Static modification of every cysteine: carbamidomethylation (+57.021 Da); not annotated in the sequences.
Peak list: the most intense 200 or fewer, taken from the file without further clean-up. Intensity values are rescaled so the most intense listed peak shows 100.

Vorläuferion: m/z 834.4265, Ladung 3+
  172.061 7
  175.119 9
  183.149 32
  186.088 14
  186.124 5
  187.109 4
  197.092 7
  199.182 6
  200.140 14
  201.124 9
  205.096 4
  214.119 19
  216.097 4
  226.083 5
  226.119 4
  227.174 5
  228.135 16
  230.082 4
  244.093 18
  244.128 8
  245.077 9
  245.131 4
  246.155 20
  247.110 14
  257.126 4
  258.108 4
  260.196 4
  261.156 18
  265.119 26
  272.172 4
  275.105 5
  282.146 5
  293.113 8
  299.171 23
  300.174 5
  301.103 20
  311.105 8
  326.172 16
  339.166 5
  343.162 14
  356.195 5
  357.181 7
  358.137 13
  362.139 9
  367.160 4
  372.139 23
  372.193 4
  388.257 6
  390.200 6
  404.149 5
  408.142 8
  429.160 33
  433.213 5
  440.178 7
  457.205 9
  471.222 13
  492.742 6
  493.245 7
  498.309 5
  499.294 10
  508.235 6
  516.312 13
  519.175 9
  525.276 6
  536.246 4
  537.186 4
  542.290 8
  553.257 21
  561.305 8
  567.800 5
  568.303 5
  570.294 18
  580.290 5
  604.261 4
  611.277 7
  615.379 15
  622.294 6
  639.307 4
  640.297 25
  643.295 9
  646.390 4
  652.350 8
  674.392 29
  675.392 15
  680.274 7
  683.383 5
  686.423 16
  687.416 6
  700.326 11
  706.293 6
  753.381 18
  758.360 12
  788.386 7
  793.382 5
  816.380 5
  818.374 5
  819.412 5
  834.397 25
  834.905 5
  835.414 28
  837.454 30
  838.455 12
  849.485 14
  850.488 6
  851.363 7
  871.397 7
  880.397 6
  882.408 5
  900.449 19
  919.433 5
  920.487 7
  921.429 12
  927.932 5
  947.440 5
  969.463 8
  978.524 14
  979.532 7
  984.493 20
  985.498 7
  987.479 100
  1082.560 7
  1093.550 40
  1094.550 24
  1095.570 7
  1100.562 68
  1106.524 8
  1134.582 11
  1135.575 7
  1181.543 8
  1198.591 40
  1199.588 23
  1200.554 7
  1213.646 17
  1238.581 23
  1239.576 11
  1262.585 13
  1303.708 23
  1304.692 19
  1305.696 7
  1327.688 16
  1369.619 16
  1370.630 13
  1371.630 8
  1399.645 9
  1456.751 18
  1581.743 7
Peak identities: 186.124 [b2+] | 260.196 [y2+] | 299.171 [internal AVQ] | 300.174 [internal AVQ isotope] | 326.172 [internal DPI] | 356.195 [internal VQQ] | 362.139 [internal M(+15.99)VD] | 388.257 [y3+] | 408.142 [internal DEY] | 433.213 [internal GFEV] | 492.742 [b8++] | 493.245 [b8++ isotope] | 499.294 [y4-NH3+] | 516.312 [y4+] | 542.290 [b9++] | 561.305 [b5+] | 615.379 [y5+] | 639.307 [b11-H2O++] | 646.390 [a6+] | 652.350 [y11++] | 674.392 [b6+] | 675.392 [b6+ isotope] | 686.423 [y6+] | 753.381 [b13-H2O++] | 818.374 [b14-NH3++] | 837.454 [b7+] | 838.455 [b7+ isotope] | 849.485 [y7+] | 850.488 [y7+ isotope] | 920.487 [b8-CH4SO+] | 978.524 [y8+] | 979.532 [y8+ isotope] | 984.493 [b8+] | 985.498 [b8+ isotope] | 1093.550 [y9+] | 1094.550 [y9+ isotope] | 1134.582 [b10-CH4SO+] | 1181.543 [b10-NH3+] | 1198.591 [b10+] | 1199.588 [b10+ isotope] | 1303.708 [y11+]
Hits:
  KGFEVIYM(+15.99)VDPIDEYAVQQLK	0.99
Mods: oxidation on M8; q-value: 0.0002; Neutral mass: 2500.258 Da; Residues the ladder does not order: K1-G2, F3-V5, P11-I12, L20-K21
Probable second peptide in the scan: VNENLISFLSYENK (2+, m/z 835.43): 214.119 [b2+] | 261.156 [y2+] | 343.162 [b3+] | 390.200 [y3+] | 457.205 [b4+] | 570.294 [b5+] | 640.297 [y5+] | 900.449 [y7+] | 987.479 [y8+] | 1100.562 [y9+] | 1213.646 [y10+] | 1327.688 [y11+]

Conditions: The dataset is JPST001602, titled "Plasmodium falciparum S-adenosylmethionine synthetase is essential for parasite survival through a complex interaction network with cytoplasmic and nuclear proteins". The sample: organism: Plasmodium falciparum; strain: NF54; extract: streptavidin pull-down of biotinylated proteins; method: nanoLC-MS/MS Orbitrap Exploris 480 DDA positive mode. Peptides were produced with trypsin as the protease. Peptides were fragmented with HCD.